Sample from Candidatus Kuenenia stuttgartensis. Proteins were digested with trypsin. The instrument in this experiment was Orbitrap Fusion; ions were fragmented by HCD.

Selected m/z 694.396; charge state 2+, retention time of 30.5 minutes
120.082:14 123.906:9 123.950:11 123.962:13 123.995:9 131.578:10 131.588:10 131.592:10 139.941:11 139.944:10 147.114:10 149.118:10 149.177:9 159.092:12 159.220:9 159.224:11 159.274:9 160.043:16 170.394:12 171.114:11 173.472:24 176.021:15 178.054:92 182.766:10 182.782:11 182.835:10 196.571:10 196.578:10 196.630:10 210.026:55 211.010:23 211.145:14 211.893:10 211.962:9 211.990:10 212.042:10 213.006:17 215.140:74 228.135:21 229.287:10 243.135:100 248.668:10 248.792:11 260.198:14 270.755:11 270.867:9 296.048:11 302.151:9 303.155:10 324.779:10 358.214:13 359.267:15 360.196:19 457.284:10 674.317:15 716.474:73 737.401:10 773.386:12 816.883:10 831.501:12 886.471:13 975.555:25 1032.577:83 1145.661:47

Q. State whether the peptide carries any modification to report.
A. Negative.

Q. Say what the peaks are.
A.
120.082,Imm-F
147.114,y1
215.140,a2
228.135,internal-LGG
243.135,b2
260.198,y2
358.214,internal-PFI
359.267,y3
457.284,internal-PFIV
716.474,y6
831.501,y7
975.555,y9
1032.577,y10
1145.661,y11

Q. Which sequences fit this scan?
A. LELGGSDPFIVLK - confident, 99%

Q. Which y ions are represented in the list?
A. y1, y2, y3, y6, y7, y9, y10 and y11.

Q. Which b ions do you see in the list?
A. b2.